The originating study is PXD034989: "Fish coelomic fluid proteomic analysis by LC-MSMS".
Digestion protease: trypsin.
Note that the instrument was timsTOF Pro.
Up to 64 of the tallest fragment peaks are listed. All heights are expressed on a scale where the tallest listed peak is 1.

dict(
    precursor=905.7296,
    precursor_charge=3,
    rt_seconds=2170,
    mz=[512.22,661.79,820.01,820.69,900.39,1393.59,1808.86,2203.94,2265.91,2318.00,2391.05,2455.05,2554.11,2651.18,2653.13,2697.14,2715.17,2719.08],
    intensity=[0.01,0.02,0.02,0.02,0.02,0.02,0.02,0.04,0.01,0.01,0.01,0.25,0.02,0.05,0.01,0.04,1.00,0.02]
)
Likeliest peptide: YPHNPNM[+15.9949]TPSTHPNADLESNFC[+57.0215]R
Conf.: about even
Ion assignments: y11^2+ = 661.79, y19 = 2203.94, y20 = 2318.00, y21 = 2455.05, b4 = 512.22, b12 = 1393.59, y21-64 = 2391.05, precursor = 2715.17